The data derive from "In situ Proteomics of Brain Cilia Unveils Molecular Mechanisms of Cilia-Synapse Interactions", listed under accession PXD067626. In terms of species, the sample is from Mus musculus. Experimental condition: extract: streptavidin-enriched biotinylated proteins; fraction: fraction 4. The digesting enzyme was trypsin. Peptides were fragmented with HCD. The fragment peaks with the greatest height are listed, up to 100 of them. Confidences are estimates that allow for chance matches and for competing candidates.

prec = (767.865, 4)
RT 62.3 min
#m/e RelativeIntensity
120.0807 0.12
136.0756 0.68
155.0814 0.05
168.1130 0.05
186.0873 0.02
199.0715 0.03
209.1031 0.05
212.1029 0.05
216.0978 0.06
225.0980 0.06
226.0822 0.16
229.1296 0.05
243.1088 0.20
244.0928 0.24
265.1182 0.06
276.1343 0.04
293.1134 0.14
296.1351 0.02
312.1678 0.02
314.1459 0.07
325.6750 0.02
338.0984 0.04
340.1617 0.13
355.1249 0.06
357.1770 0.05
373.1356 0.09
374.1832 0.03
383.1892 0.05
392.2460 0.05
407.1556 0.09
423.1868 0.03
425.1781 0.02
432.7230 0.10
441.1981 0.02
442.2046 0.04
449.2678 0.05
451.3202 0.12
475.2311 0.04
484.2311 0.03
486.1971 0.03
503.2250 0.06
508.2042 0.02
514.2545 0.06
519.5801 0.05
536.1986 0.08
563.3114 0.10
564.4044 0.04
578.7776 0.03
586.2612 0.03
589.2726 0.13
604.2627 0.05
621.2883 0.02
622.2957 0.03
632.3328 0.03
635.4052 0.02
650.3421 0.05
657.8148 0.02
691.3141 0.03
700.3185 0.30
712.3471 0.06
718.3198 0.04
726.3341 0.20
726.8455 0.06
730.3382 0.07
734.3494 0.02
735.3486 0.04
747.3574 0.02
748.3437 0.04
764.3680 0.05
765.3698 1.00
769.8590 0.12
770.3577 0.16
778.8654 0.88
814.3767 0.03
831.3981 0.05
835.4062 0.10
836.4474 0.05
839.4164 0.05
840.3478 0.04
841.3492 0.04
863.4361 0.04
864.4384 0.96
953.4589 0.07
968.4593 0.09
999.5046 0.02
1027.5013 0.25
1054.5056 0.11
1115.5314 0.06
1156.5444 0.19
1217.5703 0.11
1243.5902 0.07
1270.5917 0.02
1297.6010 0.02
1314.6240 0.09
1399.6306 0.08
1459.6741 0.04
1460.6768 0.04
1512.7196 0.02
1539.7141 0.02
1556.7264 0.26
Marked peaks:
mz,ion
243.1088,y2
314.1459,y3
442.2046,y4
589.2726,y5
726.3341,y6
839.4164,y7
953.4589,y8
1054.5056,y9
1217.5703,y10
1459.6741,y13
730.3382,y13++
1556.7264,y14
778.8654,y14++
519.5801,y14+++
835.4062,y15++
392.2460,b1
449.2678,b2
563.3114,b3
650.3421,b4
765.3698,b5
864.4384,b6
1027.5013,b7
1156.5444,b8
1270.5917,b9
1399.6306,b10
1512.7196,b11
225.0980,y2-H2O
296.1351,y3-H2O
425.1781,y4-NH3
769.8590,y14-H2O++
770.3577,y14-NH3++
632.3328,b4-H2O
747.3574,b5-H2O
748.3437,b5-NH3
836.4474,a6
999.5046,a7
155.0814,internal PG
186.0873,internal GQ
209.1031,internal AH
212.1029,internal PGG
216.0978,internal TN
226.0822,internal EN-H2O
244.0928,internal EN
265.1182,internal YT
276.1343,internal FQ
293.1134,internal YE
340.1617,internal PGGQ
355.1249,internal ENE-H2O
357.1770,internal NEI
373.1356,internal ENE
407.1556,internal YEN
484.2311,internal HFQA
503.2250,internal PGGQY
536.1986,internal YENE
120.0807,imm(F)
136.0756,imm(Y)
1460.6768,y13 iso1
Top hit: (+304.21)-SGNSDVYENEIPGGQYTNLHFQAHS (confidence 0.99)
Modified residues: a TMTpro tag on the N-terminus; Formula: C127[13C]7H195N35[15N]2O46; Matched intensity: 79%; Cleavages seen: 21 of 24; Residues whose order the peaks leave open: G13-Q15, H24-S25